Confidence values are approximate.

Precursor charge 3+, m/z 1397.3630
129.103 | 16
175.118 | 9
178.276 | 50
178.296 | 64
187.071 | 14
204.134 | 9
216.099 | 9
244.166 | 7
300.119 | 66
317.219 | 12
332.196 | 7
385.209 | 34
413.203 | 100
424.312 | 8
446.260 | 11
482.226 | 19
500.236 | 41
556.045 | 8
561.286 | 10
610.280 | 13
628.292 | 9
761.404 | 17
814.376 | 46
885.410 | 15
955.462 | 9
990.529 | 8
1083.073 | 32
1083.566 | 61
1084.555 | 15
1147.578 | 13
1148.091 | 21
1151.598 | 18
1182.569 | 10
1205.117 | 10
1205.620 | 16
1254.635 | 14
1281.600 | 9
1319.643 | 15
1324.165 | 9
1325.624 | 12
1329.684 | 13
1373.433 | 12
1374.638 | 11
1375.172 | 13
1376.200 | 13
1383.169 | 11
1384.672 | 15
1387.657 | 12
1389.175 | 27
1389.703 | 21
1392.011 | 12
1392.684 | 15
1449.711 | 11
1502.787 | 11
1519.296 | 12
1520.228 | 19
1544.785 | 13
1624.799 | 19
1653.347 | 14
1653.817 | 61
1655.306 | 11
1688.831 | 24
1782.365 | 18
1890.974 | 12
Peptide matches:
#1 (ac)-AADISQWAGPLC(cam)LQEVDEPPQHALRVDYAGVTVDELGK (very likely)
Modifications: acetylation on the N-terminus and carbamidomethylation on C12 | Formula: C184H285N49O61S | Calculated mass: 4189.0426 Da | Precursor error: +5.9 ppm | Bond coverage: 18 of 37 | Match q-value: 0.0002 | From protein: Phosphatidylethanolamine-binding protein 1 (Pebp1, P70296) | Order taken from the database: A1-D3, P10-L13, Q14-E15, P19-D27, Y28-V31, T32-V33, G37-K38
Interpreted peaks: 204.134 = y(2), 317.219 = y(3), 446.260 = y(4), 561.286 = y(5), 761.404 = y(7), 1151.598 = y(11), 1083.073 = y(20)++, 1147.578 = y(21)++, 1205.117 = y(22)++, 1254.635 = y(23)++, 1383.169 = y(25)++, 1624.799 = y(29)++, 1653.347 = y(30)++, 1688.831 = y(31)++, 300.119 = b(3), 413.203 = b(4), 500.236 = b(5), 628.292 = b(6), 814.376 = b(7), 885.410 = b(8), 1520.228 = b(27)++, 129.103 = y(1)-H2O, 482.226 = b(5)-H2O, 610.280 = b(6)-H2O, 385.209 = a(4), 187.071 = int AD, 216.099 = int SQ, 1083.566 = y(20)++ isotope, 1205.620 = y(22)++ isotope

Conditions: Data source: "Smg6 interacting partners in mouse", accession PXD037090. Species sampled: Mus musculus. Sample details: material: chromatoid body from testis; genotype: control (Smg6 floxed, Ngn3-Cre negative); extract: DDX4 immunoprecipitation (chromatoid body isolation). Proteolysis: trypsin. Instrument: LTQ Orbitrap Elite, HCD.